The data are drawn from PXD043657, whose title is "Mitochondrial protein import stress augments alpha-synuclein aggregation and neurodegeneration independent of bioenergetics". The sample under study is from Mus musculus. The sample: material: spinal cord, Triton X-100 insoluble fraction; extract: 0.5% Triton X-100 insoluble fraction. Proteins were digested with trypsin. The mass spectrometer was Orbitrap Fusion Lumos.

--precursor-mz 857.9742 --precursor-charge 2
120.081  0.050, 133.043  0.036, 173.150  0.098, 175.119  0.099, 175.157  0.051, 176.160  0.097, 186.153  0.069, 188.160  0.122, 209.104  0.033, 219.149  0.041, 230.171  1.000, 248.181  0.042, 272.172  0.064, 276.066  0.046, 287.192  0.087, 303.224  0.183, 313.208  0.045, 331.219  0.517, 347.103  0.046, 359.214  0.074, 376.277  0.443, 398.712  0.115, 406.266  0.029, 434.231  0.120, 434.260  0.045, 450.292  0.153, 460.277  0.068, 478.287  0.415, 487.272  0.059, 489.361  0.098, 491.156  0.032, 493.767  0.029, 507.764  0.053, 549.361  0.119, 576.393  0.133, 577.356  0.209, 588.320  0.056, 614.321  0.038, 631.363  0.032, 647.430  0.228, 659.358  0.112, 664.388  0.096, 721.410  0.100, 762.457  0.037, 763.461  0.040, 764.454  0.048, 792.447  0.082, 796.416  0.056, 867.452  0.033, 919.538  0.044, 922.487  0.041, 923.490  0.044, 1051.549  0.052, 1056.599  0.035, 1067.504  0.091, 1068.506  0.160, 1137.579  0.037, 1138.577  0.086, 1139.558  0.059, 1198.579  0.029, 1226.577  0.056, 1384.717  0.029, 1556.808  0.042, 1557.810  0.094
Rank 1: [TMT6plex]-TFVSGAC[Carbamidomethyl]DASIK[TMT6plex] with an M+1 precursor, probability 0.90
Modifications: a TMT 6/10/11-plex tag on the N-terminus, carbamidomethylation on C7 and a TMT 6/10/11-plex tag on K12
Monoisotopic mass: 1712.9173 Da
Explained intensity: 68%
Bond coverage: 11 of 11
Measured neutral mass: 1713.934 Da (M+1 peak)
Matched peaks: 376.277 [y_1], 489.361 [y_2], 576.393 [y_3], 647.430 [y_4], 762.457 [y_5], 922.487 [y_6], 1137.579 [y_9], 331.219 [b_1], 478.287 [b_2], 577.356 [b_3], 664.388 [b_4], 721.410 [b_5], 792.447 [b_6], 1067.504 [b_8], 460.277 [b_2-H2O], 303.224 [a_1], 450.292 [a_2], 549.361 [a_3], 764.454 [a_6], 276.066 [internal C[Carbamidomethyl]D], 347.103 [internal AC[Carbamidomethyl]D], 120.081 [Imm-F], 133.043 [Imm-C(cam)], 230.171 [cleaved tag], 763.461 [y_5 isotope], 923.490 [y_6 isotope], 1068.506 [b_8 isotope], 1138.577 [y_9 isotope]
Likely also present: [TMT6plex]-EQTAHAFVNVLTR (2+), giving 175.119 [y_1], 487.272 [b_2], 588.320 [b_3], 659.358 [b_4], 796.416 [b_5], 867.452 [b_6], 919.538 [y_8], 1056.599 [y_9]